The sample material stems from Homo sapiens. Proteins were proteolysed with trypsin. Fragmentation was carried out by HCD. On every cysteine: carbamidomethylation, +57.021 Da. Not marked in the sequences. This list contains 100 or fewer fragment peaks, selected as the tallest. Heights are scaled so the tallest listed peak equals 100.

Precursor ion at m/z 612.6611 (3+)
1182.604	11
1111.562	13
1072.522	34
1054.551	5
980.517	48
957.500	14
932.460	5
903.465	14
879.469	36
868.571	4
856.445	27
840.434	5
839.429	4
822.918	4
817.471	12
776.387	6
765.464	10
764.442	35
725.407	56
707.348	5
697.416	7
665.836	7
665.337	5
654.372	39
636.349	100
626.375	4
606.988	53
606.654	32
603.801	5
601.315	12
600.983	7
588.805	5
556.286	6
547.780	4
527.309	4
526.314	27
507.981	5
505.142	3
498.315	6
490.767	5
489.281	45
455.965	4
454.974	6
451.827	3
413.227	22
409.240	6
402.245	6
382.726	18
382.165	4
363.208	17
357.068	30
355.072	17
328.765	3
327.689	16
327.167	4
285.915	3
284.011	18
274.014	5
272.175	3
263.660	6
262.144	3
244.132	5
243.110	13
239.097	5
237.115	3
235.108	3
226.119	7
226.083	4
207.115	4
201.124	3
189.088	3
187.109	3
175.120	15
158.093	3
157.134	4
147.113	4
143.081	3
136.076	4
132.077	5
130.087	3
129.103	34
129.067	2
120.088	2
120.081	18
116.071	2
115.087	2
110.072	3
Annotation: 175.120 [y1], 402.245 [y3], 489.281 [y4], 636.349 [y5], 764.442 [y6], 382.726 [y6++], 879.469 [y7], 980.517 [y8], 490.767 [y8++], 1111.562 [y9], 556.286 [y9++], 1182.604 [y10], 840.434 [y14++], 413.227 [b3], 207.115 [b3++], 526.314 [b4], 263.660 [b4++], 654.372 [b5], 327.689 [b5++], 725.407 [b6], 363.208 [b6++], 856.445 [b7], 957.500 [b8], 1072.522 [b9], 158.093 [y1-NH3], 839.429 [b7-NH3], 665.337 [b11-H2O++], 665.836 [b11-NH3++], 822.918 [b14-NH3++], 498.315 [a4], 626.375 [a5], 697.416 [a6], 606.654 [precursor-H2O+++], 606.988 [precursor-NH3+++], 235.108 [internal FS], 244.132 [internal DK], 120.081 [imm F]
Best hit: RQQLQAMTDKFSNLR
Assignment confidence: high
PTMs: none
Theoretical neutral mass: 1834.9472 Da
Mass error: +7.8 ppm
Intensity explained: 70%
Protein match: Coiled-coil domain-containing protein 27 (CCDC27, Q2M243)
Location: 475-489
Protein's organism: Homo sapiens
Observed mass: 1834.961 Da